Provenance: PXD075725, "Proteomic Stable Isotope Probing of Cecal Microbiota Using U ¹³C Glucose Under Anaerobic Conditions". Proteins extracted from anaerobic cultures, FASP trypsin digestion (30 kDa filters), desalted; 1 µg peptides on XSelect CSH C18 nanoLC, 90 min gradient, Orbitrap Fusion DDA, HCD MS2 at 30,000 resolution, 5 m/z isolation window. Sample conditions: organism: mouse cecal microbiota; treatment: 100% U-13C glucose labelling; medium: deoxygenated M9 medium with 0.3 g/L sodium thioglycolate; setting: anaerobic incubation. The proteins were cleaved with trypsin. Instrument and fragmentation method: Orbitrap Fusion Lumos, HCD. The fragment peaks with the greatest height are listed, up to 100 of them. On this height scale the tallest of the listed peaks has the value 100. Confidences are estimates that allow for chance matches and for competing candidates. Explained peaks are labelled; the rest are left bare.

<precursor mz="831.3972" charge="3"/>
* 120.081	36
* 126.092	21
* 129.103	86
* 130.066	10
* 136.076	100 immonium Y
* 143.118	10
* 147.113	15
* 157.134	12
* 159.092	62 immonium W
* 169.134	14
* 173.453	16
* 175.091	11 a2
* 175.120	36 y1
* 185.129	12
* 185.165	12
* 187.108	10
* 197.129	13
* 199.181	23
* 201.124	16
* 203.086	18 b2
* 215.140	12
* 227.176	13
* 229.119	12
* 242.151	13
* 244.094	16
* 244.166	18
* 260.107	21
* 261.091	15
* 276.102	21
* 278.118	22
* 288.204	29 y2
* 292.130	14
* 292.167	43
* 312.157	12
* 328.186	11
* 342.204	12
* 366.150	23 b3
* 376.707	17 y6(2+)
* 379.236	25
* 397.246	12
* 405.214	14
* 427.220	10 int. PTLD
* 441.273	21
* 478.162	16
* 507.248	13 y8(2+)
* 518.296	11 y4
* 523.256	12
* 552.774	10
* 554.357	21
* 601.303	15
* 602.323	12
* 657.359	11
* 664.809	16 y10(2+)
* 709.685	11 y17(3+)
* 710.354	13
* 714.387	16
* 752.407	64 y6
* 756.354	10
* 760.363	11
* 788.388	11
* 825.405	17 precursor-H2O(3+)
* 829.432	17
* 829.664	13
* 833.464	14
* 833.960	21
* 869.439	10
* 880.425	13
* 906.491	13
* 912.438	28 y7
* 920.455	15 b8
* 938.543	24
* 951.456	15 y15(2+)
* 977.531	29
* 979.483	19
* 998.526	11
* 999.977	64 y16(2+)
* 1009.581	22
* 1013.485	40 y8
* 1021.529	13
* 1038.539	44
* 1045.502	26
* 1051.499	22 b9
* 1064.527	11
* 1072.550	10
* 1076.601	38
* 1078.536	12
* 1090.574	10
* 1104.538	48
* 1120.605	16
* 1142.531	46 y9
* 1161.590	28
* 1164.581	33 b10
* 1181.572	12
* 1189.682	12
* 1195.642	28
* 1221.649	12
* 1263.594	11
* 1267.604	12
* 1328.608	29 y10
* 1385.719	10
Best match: MAYKPTLDMLWETC(cam)PHTELR
Match probability: 99%
PTMs: carbamidomethylation on C14
Error: -0.0 ppm
Bonds covered: 14 of 19